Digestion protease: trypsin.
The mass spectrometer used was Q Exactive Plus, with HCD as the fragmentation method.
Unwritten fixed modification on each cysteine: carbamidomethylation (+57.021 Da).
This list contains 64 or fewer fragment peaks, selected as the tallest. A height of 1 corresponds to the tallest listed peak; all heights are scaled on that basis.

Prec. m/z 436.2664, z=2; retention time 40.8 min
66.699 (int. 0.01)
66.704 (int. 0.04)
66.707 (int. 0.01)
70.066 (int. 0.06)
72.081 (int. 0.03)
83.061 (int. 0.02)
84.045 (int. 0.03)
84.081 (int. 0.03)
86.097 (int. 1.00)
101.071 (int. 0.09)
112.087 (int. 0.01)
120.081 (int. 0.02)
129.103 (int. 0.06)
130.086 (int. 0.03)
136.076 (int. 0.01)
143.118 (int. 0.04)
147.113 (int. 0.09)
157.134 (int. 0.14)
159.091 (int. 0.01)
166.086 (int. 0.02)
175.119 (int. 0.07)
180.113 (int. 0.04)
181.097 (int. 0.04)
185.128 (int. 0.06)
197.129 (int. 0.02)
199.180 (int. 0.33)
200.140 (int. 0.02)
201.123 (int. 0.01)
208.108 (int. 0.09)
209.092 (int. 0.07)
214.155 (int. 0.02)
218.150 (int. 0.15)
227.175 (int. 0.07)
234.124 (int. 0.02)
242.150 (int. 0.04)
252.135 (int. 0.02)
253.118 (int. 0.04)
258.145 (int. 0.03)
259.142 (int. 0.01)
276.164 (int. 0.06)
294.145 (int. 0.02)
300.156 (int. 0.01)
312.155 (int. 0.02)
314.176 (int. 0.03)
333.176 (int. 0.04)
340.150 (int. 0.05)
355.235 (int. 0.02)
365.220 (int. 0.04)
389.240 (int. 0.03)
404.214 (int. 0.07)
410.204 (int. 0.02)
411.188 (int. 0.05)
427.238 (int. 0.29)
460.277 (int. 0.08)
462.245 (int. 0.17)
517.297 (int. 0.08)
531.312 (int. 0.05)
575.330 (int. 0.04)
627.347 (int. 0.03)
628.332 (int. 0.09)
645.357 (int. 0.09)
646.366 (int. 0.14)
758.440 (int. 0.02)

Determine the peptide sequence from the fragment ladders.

The precursor ion at m/z 436.2664 carries charge 2+, so its neutral mass is 870.518 Da.

From a start of water plus a proton (19.018), the y ions read from the C-terminal end:
y1 147.113: +128.095 = K
y2 218.150: +71.037 = A
y3 333.176: +115.026 = D
y4 404.214: +71.038 = A
y5 517.297: +113.083 = L/I
y6 645.357: +128.060 = Q
y7 758.440: +113.083 = L/I
Beyond the last y ion, up to the whole peptide (MH+): 113.09 = L/I

b ions read from the N-terminal end; the starting point is a proton (1.007):
b2 227.175: +226.168 = perhaps L/I + L/I
b3 355.235: +128.060 = Q

LLQIADAK is the matched peptide, and its calculated mass is 870.517 Da. These steps cannot tell L from I.

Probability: 99%
Assignments: [(84.045, "imm. Q-NH3"), (84.081, "imm. K-NH3"), (86.097, "imm. L/I"), (101.071, "imm. Q"), (129.103, "y1-H2O"), (130.086, "y1-NH3"), (147.113, "y1"), (157.134, "IA-CO internal"), (185.128, "IA internal"), (199.180, "a2"), (200.140, "y2-H2O"), (201.123, "y2-NH3"), (214.155, "LQ-CO internal"), (218.150, "y2"), (227.175, "b2"), (242.150, "LQ internal"), (300.156, "IAD internal"), (314.176, "y6-H2O++"), (333.176, "y3"), (355.235, "b3"), (404.214, "y4"), (517.297, "y5"), (627.347, "y6-H2O"), (628.332, "y6-NH3"), (645.357, "y6"), (758.440, "y7")]